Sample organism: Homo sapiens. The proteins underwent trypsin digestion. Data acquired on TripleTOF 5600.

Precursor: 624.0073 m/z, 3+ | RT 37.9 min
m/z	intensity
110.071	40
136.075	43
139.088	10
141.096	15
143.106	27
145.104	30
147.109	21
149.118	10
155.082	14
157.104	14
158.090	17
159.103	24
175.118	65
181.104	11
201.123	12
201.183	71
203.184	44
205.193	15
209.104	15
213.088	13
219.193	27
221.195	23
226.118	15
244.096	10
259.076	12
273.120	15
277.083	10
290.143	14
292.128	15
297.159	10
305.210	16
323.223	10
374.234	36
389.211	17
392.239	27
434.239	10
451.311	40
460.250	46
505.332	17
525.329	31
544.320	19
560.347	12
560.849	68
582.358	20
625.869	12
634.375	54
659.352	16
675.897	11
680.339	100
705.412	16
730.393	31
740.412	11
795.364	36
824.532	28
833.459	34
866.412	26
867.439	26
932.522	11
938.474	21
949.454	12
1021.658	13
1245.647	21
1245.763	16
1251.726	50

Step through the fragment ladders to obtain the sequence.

Neutral mass 1869.000 Da (precursor m/z 624.0073, 3+).

y ladder (C-terminus first), start = water + proton (19.018):
y1 175.118: +156.100 = R
y(n) 544.320: +369.202 = an unresolved gap
y(n) 659.352: +115.032 = D
y(n) 730.393: +71.041 = A
y(n) 867.439: +137.046 = H
y(n) 938.474: +71.035 = A
Taking the last y ion from MH+ leaves 931.53 = an unresolved gap

The b-ion series, read from the N-terminus, with a start of 1.007 (one proton):
b1 392.239: +391.232 = S with the terminal +304.21
b2 505.332: +113.093 = L/I
b3 634.375: +129.043 = E
b4 705.412: +71.037 = A
b5 833.459: +128.047 = Q
b6 932.522: +99.063 = V

What the steps support is [+304.2054]-SLEAQVAHAD[369.202]R; they leave the rest open. Any L could be I.

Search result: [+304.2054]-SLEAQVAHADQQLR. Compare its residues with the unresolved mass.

QQL weighs 369.201, for the gap of 369.202.
Its calculated mass is 1869.001 Da, and the precursor gives 1869.000.

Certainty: confident
Peaks accounted for:
110.07	imm H
158.09	y1-NH3+
175.12	y1+
305.21	tag ion
392.24	b1+
505.33	b2+
544.32	y4+
634.38	b3+
659.35	y5+
705.41	b4+
730.39	y6+
833.46	b5+
867.44	y7+
932.52	b6+
938.47	y8+
Another precursor seems to contribute: [+304.2054]-SK[+304.2054]PGAAMVEM[+15.9949]ADGYAVDR (4+, m/z 623.83): y2+ 290.14, y3+ 389.21, y4+ 460.25, y6+ 680.34, y7+ 795.36, b7+ 1251.73